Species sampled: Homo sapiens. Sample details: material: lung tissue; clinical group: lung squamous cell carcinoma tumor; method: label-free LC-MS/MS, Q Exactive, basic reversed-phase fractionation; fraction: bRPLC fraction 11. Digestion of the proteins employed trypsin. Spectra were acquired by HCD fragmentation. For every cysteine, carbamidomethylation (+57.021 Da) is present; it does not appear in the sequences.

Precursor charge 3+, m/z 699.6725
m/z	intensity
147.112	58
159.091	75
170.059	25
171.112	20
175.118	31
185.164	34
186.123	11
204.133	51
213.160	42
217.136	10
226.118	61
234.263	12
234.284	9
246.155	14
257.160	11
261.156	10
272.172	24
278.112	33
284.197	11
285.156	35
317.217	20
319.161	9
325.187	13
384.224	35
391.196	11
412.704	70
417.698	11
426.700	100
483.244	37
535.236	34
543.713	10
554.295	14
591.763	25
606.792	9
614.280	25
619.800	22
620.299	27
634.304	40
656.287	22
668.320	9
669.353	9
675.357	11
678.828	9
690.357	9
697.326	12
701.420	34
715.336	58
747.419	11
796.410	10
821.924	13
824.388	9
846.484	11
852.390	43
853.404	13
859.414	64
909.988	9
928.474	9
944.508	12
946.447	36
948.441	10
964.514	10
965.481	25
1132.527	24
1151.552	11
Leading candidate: (carb)-IDRGETHLWSPQVSEDGK 99%
Mods: carbamylation on the N-terminus
Calculated mass: 2095.9923 Da
Backbone bonds with an ion: 11 of 17
Protein: PDZ and LIM domain protein 3 (PDLIM3, Q53GG5)
Residues: 80-97
Protein's organism: Homo sapiens
Neutral mass: 2095.996 Da
What each peak is: y1 (147.112), y2 (204.133), y3 (319.161), y5 (535.236), y6 (634.304), y8 (859.414), y9 (946.447), y10 (1132.527), b6 (715.336), b7 (852.390), b7²⁺ (426.700), b8 (965.481), b8²⁺ (483.244), b9 (1151.552), b10²⁺ (619.800), b11²⁺ (668.320), y2-H2O (186.123), b6-H2O (697.326), b7-H2O²⁺ (417.698), b8-NH3 (948.441), internal PQ (226.118), internal PQV (325.187), internal PQVSED (656.287), immonium W (159.091), b10²⁺+i (620.299)